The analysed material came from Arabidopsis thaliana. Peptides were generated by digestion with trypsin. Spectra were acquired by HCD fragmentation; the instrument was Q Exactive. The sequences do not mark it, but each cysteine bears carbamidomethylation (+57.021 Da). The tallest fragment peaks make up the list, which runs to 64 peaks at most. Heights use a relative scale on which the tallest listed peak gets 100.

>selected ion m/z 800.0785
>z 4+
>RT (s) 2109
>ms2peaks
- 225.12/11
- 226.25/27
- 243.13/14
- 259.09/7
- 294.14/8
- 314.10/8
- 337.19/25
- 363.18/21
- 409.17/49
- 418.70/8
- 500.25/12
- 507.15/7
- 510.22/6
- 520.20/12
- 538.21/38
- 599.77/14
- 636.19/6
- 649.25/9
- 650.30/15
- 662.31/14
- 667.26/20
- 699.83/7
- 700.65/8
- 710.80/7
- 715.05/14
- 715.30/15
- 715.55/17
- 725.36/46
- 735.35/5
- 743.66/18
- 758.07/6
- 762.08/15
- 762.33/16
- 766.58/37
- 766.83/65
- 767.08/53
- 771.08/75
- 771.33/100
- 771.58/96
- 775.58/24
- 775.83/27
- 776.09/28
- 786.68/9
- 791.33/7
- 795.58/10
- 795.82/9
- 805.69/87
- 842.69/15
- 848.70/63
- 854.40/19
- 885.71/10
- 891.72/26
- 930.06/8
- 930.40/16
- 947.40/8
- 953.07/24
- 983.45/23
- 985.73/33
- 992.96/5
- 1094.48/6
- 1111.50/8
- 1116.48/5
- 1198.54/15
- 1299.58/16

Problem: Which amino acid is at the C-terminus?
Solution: K = lysine.

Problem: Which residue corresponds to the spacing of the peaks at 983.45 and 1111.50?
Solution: The step is 128.05; glutamine (Q) has residue mass 128.06 and matches it.

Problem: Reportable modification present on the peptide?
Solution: Yes. On the peptide: phosphorylation on S3.

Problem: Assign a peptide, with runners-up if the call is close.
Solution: EIS(+79.97)DEEGEEDGTKNDAVTSQEEPQHSEK, probability 99%

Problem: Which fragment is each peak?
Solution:
- 500.25: y4
- 725.36: y6 +PQ
- 854.40: y7 +E
- 983.45: y8 +E
- 1111.50: y9 +Q
- 1198.54: y10 +S
- 599.77: y10++
- 1299.58: y11 +T
- 650.30: y11++
- 699.83: y12++ +V
- 735.35: y13++ +A
- 992.96: y18++
- 662.31: y18+++
- 700.65: y19+++ +D
- 743.66: y20+++ +E
- 786.68: y21+++ +E
- 805.69: y22+++ +G
- 848.70: y23+++ +E
- 891.72: y24+++ +E
- 930.06: y25+++ +D
- 985.73: y26+++ +S(+79.97)
- 243.13: b2 +EI
- 418.70: y7-H2O++
- 1094.48: y9-NH3
- 225.12: b2-H2O
- 507.15: b4-H2O
- 636.19: b5-H2O
- 775.58: precursor-H3PO4++++
- 795.58: precursor-H2O++++
- 795.82: precursor-NH3++++
- 775.83: precursor-H3PO4++++ M+1
- 776.09: precursor-H3PO4++++ M+2
- 930.40: y25+++ M+1

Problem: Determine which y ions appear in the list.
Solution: y4, y6, y7, y8, y9, y10, y11, y12, y13, y18, y19, y20, y21, y22, y23, y24, y25 and y26.

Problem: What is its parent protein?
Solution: TPR1 (AXX17_At4g34940, A0A178V2X1), residues 50 to 77 (not unique: other genes encoding it, 1).

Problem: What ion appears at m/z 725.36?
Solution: m/z 725.36 is due to y6, that is, the last 6 residues (PQHSEK), charge 1+.

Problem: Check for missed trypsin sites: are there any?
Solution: 1 found, after K13.